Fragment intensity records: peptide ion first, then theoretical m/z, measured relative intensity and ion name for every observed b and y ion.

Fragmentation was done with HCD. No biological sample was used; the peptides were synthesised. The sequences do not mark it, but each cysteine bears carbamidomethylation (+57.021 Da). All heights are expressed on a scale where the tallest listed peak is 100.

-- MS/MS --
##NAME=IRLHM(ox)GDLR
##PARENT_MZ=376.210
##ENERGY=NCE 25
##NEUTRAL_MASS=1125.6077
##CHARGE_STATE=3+
           #  mass/charge    INTENSITY   annotation
           1      288.203          100           y2
           2      520.335           53           b4
           3      260.671           50         b4++
           4      460.251           42           y4
           5      420.213           32         b7++
           6      334.189           15         b5++
           7      607.287           15           y5
           8      175.119            8           y1
           9      270.192            8           b2
          10      403.230            7           y3
          11      304.147            7         y5++
          12      507.269            6         y8++
          13      362.700            5         b6++
          14      383.277            5           b3
          15      372.677            4         y6++
          16      429.219            3         y7++
          17      476.755            1         b8++

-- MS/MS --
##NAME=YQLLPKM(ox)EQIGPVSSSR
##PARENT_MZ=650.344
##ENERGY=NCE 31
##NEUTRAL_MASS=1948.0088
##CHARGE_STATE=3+
           #  mass/charge    INTENSITY   annotation
           1      716.367          100        y13++
           2      689.358           98           y7
           3      292.129           79           b2
           4      632.336           54           y6
           5      405.213           42           b3
           6      802.442           28           y8
           7      436.215           24           y4
           8      772.909           22        y14++
           9      829.451           21        y15++
          10      316.672           13         y6++
          11      535.283           12           y5
          12      175.119           11           y1
          13      667.840           10        y12++
          14     1059.543            9          y10
          15      930.500            8           y9
          16      518.297            8           b4
          17     1206.578            7          y11
          18      345.182            6         y7++
          19     1147.582            6           b9
          20      574.294            5         b9++
          21      349.183            5           y3
          22     1260.666            2          b10
          23     1019.523            2           b8
          24      262.151            2           y2
          25      510.265            2         b8++

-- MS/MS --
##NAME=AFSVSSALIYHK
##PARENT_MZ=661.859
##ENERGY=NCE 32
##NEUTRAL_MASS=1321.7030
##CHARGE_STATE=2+
           #  mass/charge    INTENSITY   annotation
           1      918.504          100           y8
           2     1104.605           58          y10
           3      219.113           50           b2
           4      306.145           38           b3
           5      447.235           37           y3
           6      284.172           33           y2
           7      831.472           31           y7
           8     1017.573           21           y9
           9      673.403           18           y5
          10      744.440           18           y6
          11      560.319           17           y4
          12      552.806           12        y10++
          13      147.113           10           y1
          14      459.756            9         y8++
          15      509.290            6         y9++
          16      626.340            4        y11++
          17      405.213            2           b4
          18      492.245            2           b5
          19      416.240            1         y7++
          20      763.398            1           b8
          21      650.314            1           b7
          22     1251.673            1          y11

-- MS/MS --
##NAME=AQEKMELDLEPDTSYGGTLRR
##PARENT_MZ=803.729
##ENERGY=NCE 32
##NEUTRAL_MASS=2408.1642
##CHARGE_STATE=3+
           #  mass/charge    INTENSITY   annotation
           1      976.973          100        y17++
           2      611.812           79        y11++
           3      732.876           68        y13++
           4      911.453           57        y16++
           5      505.773           53         y9++
           6      846.931           44        y15++
           7      200.103           42           b2
           8     1105.542           37        y19++
           9      790.389           31        y14++
          10     1041.020           29        y18++
          11      329.146           19           b3
          12      175.119           18           y1
          13      676.334           14        y12++
          14      588.281           13           b5
          15     1010.538           12           y9
          16     1222.617           10          y11
          17      945.435            9           b8
          18      830.408            4           b7
          19      229.124            4         b4++
          20      457.241            3           b4

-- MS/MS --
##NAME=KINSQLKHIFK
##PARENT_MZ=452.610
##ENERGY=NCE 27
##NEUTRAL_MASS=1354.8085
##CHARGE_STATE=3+
           #  mass/charge    INTENSITY   annotation
           1      614.364          100        y10++
           2      557.822           63         y9++
           3      605.359           52        b10++
           4      147.113           33           y1
           5      531.825           27         b9++
           6      544.324           26           y4
           7      294.181           24           y2
           8      672.419           13           y5
           9      272.666           12         y4++
          10      500.801           10         y8++
          11      475.283           10         b8++
          12      684.404            9           b6
          13      785.503            9           y6
          14      407.265            8           y3
          15      571.320            7           b5
          16      812.499            6           b7
          17      242.186            5           b2
          18     1000.594            3           y8
          19      336.713            3         y5++
          20      393.255            3         y6++
          21      443.261            2           b4
          22      356.229            2           b3
          23      913.562            1           y7
          24      457.285            1         y7++

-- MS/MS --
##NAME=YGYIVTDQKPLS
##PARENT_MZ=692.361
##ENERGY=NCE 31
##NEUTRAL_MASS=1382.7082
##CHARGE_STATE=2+
           #  mass/charge    INTENSITY   annotation
           1      384.155          100           b3
           2      788.415           39           y7
           3      887.483           37           y8
           4      221.092           26           b2
           5      316.187           19           y3
           6      444.282           17           y4
           7      497.239           16           b4
           8     1000.567           12           y9
           9      687.367           10           y6
          10      596.308            4           b5
          11     1220.652            4          y11
          12      582.319            4        y10++
          13     1163.631            2          y10
          14      219.134            2           y2
          15      697.356            1           b6
          16      106.050            1           y1
          17      812.383            1           b7
          18     1068.536            1           b9
          19      940.441            1           b8
          20      394.711            1         y7++

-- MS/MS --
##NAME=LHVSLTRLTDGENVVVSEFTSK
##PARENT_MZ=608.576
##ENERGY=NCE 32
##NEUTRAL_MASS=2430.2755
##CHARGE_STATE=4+
           #  mass/charge    INTENSITY   annotation
           1      718.878          100        b13++
           2      797.404           84           y7
           3      251.150           78           b2
           4      698.336           60           y6
           5      661.857           46        b12++
           6      896.472           32           y8
           7      350.219           24           b3
           8      768.412           18        b14++
           9      482.261           16           y4
          10      147.113           14           y1
          11      597.336           12        b11++
          12      335.193           12           y3
          13      611.304           10           y5
          14     1136.642            6          b10
          15      511.311            6         b9++
          16      234.145            5           y2
          17     1436.749            5          b13
          18     1021.615            5           b9
          19      568.825            4        b10++
          20      817.947            4        b15++
          21      399.206            4         y7++

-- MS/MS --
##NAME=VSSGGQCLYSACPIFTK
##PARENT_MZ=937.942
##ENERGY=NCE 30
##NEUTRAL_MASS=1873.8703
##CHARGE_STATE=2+
           #  mass/charge    INTENSITY   annotation
           1      605.366          100           y5
           2      923.466           82           y8
           3     1086.529           75           y9
           4      395.229           69           y3
           5      248.160           37           y2
           6      765.396           37           y6
           7     1199.613           33          y10
           8     1359.644           32          y11
           9      836.433           26           y7
          10      147.113           16           y1
          11      516.241           15           b6
          12      676.272           10           b7
          13      187.108           10           b2
          14      789.356            7           b8
          15     1544.724            5          y13
          16      508.313            5           y4
          17      952.419            5           b9
          18      388.183            5           b5
          19      744.355            4        y12++
          20     1601.745            4          y14
          21     1487.702            4          y12
          22      888.408            3        y16++
          23     1270.519            2          b12
          24     1688.777            2          y15

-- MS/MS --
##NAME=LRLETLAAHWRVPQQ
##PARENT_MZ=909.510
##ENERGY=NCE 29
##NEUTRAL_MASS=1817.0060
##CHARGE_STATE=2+
           #  mass/charge    INTENSITY   annotation
           1      372.188          100           y3
           2      674.386           66        b11++
           3      836.476           58        b14++
           4      147.076           48           y1
           5      723.920           38        b12++
           6      512.319           35           b4
           7      471.256           34           y4
           8      950.495           24           y7
           9      270.192           23           b2
          10     1092.570           23           y9
          11      813.437           21           y6
          12     1021.533           20           y8
          13     1005.584           18           b9

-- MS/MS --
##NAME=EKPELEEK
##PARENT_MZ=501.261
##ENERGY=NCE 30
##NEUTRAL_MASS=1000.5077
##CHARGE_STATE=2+
           #  mass/charge    INTENSITY   annotation
           1      744.377          100           y6
           2      147.113           14           y1
           3      518.282            9           y4
           4      372.692            8         y6++
           5      276.155            7           y2
           6      258.145            7           b2
           7      726.367            3           b6
           8      436.740            3         y7++
           9      405.198            3           y3
          10      355.198            2           b3

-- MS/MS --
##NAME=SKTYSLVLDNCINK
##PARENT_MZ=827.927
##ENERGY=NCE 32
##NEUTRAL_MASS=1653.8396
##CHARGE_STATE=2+
           #  mass/charge    INTENSITY   annotation
           1      876.424          100           y7
           2      216.134           89           b2
           3      975.493           86           y8
           4     1175.609           68          y10
           5      763.340           58           y6
           6      648.313           54           y5
           7     1338.672           41          y11
           8     1088.577           41           y9
           9      261.156           39           y2
          10     1439.720           37          y12
          11      317.182           32           b3
          12      480.245           25           b4
          13      779.430           24           b7
          14      680.361           17           b6
          15      534.270           15           y4
          16      147.113           14           y1
          17      892.514           12           b8
          18      567.277            7           b5
          19      784.411            7        y13++
          20      374.240            7           y3

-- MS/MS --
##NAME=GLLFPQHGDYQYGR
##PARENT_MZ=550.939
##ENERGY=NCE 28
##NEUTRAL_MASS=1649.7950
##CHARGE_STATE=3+
           #  mass/charge    INTENSITY   annotation
           1      610.776          100        y10++
           2      684.310           60        y11++
           3      740.852           33        y12++
           4      284.197           18           b3
           5      171.113           15           b2
           6      498.220           12         y8++
           7      995.433           10           y8
           8      858.374           10           y7
           9      686.326            6           y5
          10      523.262            4           y4
          11      562.249            4         y9++
          12      395.204            2           y3
          13     1220.544            2          y10
          14     1123.492            2           y9
          15      175.119            1           y1
          16      801.353            1           y6